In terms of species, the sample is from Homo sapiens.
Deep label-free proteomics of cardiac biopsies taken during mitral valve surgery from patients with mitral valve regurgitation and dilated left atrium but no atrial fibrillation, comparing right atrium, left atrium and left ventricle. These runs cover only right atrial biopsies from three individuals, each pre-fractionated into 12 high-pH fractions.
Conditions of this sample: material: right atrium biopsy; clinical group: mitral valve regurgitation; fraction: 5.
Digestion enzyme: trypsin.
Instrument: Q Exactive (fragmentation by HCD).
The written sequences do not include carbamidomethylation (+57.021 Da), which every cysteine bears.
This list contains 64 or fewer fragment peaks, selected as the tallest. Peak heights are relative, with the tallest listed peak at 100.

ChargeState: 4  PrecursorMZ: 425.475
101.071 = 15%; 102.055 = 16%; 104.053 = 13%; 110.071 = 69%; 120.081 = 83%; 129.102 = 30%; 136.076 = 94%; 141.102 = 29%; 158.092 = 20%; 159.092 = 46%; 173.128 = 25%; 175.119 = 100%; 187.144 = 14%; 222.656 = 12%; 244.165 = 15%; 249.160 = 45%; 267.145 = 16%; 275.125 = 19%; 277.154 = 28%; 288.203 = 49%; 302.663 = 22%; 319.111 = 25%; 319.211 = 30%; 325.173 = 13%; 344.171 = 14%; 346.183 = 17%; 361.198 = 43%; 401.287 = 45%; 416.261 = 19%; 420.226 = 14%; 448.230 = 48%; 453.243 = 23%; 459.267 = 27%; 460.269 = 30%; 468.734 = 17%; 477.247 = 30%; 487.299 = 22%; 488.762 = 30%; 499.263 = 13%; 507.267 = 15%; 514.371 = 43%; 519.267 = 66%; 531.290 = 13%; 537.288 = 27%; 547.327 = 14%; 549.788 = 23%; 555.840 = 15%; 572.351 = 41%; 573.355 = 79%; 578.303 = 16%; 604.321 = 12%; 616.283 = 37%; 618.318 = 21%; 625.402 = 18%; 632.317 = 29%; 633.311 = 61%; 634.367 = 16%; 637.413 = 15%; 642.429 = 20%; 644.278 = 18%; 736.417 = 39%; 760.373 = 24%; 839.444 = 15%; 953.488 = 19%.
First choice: KVHMITENINASWR
Probability: 99%
Molecular formula: C74H119N23O21S
Theoretical neutral mass: 1697.8672 Da
Backbone bonds with an ion: 7 of 13
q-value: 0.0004
Organism: Homo sapiens
Order not shown by the fragments: K1-E7
Peak labels:
101.071 = 15% "?"; 102.055 = 16% "imm(E)"; 104.053 = 13% "imm(M)"; 110.071 = 69% "imm(H)"; 120.081 = 83% "?"; 129.102 = 30% "?"; 136.076 = 94% "?"; 141.102 = 29% "?"; 158.092 = 20% "y1-NH3"; 159.092 = 46% "imm(W)"; 173.128 = 25% "?"; 175.119 = 100% "y1"; 187.144 = 14% "?"; 222.656 = 12% "?"; 244.165 = 15% "?"; 249.160 = 45% "?"; 267.145 = 16% "?"; 275.125 = 19% "?"; 277.154 = 28% "?"; 288.203 = 49% "?"; 302.663 = 22% "?"; 319.111 = 25% "?"; 319.211 = 30% "?"; 325.173 = 13% "?"; 344.171 = 14% "y2-NH3"; 346.183 = 17% "?"; 361.198 = 43% "y2"; 401.287 = 45% "?"; 416.261 = 19% "?"; 420.226 = 14% "b7++"; 448.230 = 48% "y3"; 453.243 = 23% "?"; 459.267 = 27% "?"; 460.269 = 30% "?"; 468.734 = 17% "b8-NH3++"; 477.247 = 30% "b8++"; 487.299 = 22% "?"; 488.762 = 30% "?"; 499.263 = 13% "?"; 507.267 = 15% "?"; 514.371 = 43% "?"; 519.267 = 66% "y4"; 531.290 = 13% "?"; 537.288 = 27% "?"; 547.327 = 14% "?"; 549.788 = 23% "?"; 555.840 = 15% "?"; 572.351 = 41% "?"; 573.355 = 79% "?"; 578.303 = 16% "?"; 604.321 = 12% "?"; 616.283 = 37% "y5-NH3"; 618.318 = 21% "?"; 625.402 = 18% "?"; 632.317 = 29% "?"; 633.311 = 61% "y5"; 634.367 = 16% "?"; 637.413 = 15% "?"; 642.429 = 20% "?"; 644.278 = 18% "?"; 736.417 = 39% "?"; 760.373 = 24% "?"; 839.444 = 15% "b7"; 953.488 = 19% "b8".